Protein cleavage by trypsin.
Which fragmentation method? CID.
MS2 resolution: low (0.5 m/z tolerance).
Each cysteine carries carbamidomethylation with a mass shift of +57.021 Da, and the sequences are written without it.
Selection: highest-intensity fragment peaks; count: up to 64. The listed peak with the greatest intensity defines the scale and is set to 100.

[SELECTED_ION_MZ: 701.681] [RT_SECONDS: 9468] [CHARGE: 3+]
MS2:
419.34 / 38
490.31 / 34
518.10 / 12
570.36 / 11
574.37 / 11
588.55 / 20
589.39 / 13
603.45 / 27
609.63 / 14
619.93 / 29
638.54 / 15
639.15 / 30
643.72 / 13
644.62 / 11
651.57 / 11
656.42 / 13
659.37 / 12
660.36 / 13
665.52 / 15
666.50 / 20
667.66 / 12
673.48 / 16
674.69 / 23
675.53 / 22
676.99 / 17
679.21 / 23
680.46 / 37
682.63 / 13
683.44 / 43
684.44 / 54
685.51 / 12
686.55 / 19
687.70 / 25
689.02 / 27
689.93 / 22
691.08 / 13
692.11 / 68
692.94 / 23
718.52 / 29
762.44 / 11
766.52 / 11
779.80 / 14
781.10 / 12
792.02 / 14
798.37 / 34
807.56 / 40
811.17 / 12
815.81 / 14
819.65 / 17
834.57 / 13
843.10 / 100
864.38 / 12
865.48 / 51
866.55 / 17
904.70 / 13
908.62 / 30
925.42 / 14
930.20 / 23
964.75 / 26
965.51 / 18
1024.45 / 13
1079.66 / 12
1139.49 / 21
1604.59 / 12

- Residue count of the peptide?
  Its length is 18 residues.

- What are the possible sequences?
  MIEGSPFYVDVFDLAMIR, very strong

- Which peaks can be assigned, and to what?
  - 419.34: y3
- 490.31: y4
- 570.36: b10++
- 603.45: y5
- 619.93: b11++
- 684.44: b12-H2O++
- 718.52: y6
- 762.44: b7
- 798.37: b14-H2O++
- 807.56: b14++
- 843.10: b15++
- 865.48: y7
- 866.55: y7 M+1
- 908.62: b16++
- 925.42: b8
- 930.20: y16++
- 964.75: y8
- 1024.45: b9
- 1079.66: y9
- 1139.49: b10

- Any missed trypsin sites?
  None were missed.

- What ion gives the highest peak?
  That's b15++ at m/z 843.10, in other words the first 15 residues (MIEGSPFYVDVFDLA), charge 2+.

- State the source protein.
  Calponin-homology (CH) domain-containing protein (A0A8W8IQJ7), residues 1432 to 1449; number of other genes with the same peptide: 1.